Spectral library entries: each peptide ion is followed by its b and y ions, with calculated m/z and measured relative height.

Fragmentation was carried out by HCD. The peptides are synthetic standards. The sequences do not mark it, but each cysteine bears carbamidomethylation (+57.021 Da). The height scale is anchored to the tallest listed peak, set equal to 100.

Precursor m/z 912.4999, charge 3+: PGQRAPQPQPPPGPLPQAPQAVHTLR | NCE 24
(175.119 3) "y1",
(480.754 12) "b9²⁺",
(526.310 3) "y4",
(529.281 13) "b10²⁺",
(577.807 3) "b11²⁺",
(609.341 20) "y11²⁺",
(654.844 3) "b13²⁺",
(714.410 4) "y13²⁺",
(735.390 12) "b7",
(759.912 16) "b15²⁺",
(791.447 3) "y15²⁺",
(808.439 2) "b16²⁺",
(839.973 11) "y16²⁺",
(872.468 4) "b17²⁺",
(888.499 100) "y17²⁺",
(907.987 6) "b18²⁺",
(921.526 11) "y8",
(960.501 63) "b9",
(1001.055 4) "y19²⁺",
(1217.675 17) "y11",
(1484.833 2) "y14",
(1518.818 6) "b15",
(1581.886 5) "y15",
(1678.939 4) "y16"

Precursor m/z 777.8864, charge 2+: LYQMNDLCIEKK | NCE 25
(147.113 13) "y1",
(275.208 29) "y2",
(277.155 30) "b2",
(395.728 1) "y6²⁺",
(404.250 16) "y3",
(405.213 55) "b3",
(510.263 2) "y8²⁺",
(517.334 10) "y4",
(536.254 7) "b4",
(575.783 4) "y9²⁺",
(639.813 100) "y10²⁺",
(650.297 3) "b5",
(677.365 18) "y5",
(721.344 66) "y11²⁺",
(765.324 13) "b6",
(790.449 34) "y6",
(878.408 5) "b7",
(905.476 18) "y7",
(1019.519 49) "y8",
(1038.438 4) "b8",
(1150.559 69) "y9",
(1278.618 36) "y10",
(1280.565 7) "b10",
(1408.660 2) "b11",
(1441.681 2) "y11"

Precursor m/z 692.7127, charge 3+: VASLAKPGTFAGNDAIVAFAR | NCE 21
(171.113 43) "b2",
(175.119 5) "y1",
(246.156 8) "y2",
(258.145 16) "b3",
(338.711 3) "y6²⁺",
(371.229 9) "b4",
(393.224 17) "y3",
(431.743 2) "y8²⁺",
(442.266 17) "b5",
(464.262 44) "y4",
(486.779 5) "b10²⁺",
(488.764 3) "y9²⁺",
(517.275 4) "y10²⁺",
(522.298 9) "b11²⁺",
(550.809 6) "b12²⁺",
(552.793 5) "y11²⁺",
(563.330 100) "y5",
(570.361 12) "b6",
(607.830 8) "b13²⁺",
(626.328 10) "y12²⁺",
(665.344 37) "b14²⁺",
(676.414 46) "y6",
(700.862 38) "b15²⁺",
(747.451 26) "y7",
(753.889 21) "y15²⁺",
(757.404 15) "b16²⁺",
(806.938 3) "b17²⁺",
(817.936 13) "y16²⁺",
(825.483 7) "b9",
(853.455 35) "y17²⁺",
(862.478 18) "y8",
(909.997 15) "y18²⁺",
(915.991 3) "b19²⁺",
(953.513 81) "y19²⁺",
(972.551 9) "b10",
(976.521 10) "y9",
(989.031 12) "y20²⁺",
(1033.542 18) "y10",
(1043.588 8) "b11",
(1100.610 5) "b12",
(1104.580 5) "y11"

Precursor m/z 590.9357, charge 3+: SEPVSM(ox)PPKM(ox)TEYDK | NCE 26
(147.113 3) "y1",
(217.082 26) "b2",
(262.140 1) "y2",
(314.135 1) "b3",
(425.203 1) "y3",
(514.242 2) "y8²⁺",
(562.768 4) "y9²⁺",
(636.286 1) "y10²⁺",
(679.802 23) "y11²⁺",
(729.336 9) "y12²⁺",
(744.323 2) "b7",
(777.863 100) "y13²⁺",
(1124.529 4) "y9"

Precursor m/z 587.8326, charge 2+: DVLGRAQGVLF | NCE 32
(166.086 47) "y1",
(215.103 18) "b2",
(279.170 50) "y2",
(328.187 3) "b3",
(370.706 1) "b7²⁺",
(385.208 2) "b4",
(399.217 13) "b8²⁺",
(435.260 7) "y4",
(448.751 6) "b9²⁺",
(541.309 7) "b5",
(612.346 3) "b6",
(740.405 12) "b7",
(790.457 2) "y7",
(797.426 38) "b8",
(847.478 20) "y8",
(896.495 100) "b9",
(960.562 19) "y9",
(1009.579 21) "b10"

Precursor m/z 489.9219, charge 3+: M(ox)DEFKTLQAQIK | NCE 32
(147.113 63) "y1",
(230.150 10) "y4²⁺",
(260.197 41) "y2",
(263.070 30) "b2",
(294.179 3) "y5²⁺",
(350.721 6) "y6²⁺",
(388.255 17) "y3",
(392.112 22) "b3",
(459.293 100) "y4",
(465.293 27) "y8²⁺",
(505.237 2) "b8²⁺",
(538.827 35) "y9²⁺",
(539.181 6) "b4",
(540.755 4) "b9²⁺",
(587.351 85) "y5",
(603.348 8) "y10²⁺",
(660.862 29) "y11²⁺",
(667.276 4) "b5",
(700.435 56) "y6",
(768.323 7) "b6",
(801.483 76) "y7",
(929.578 11) "y8",
(1076.646 2) "y9"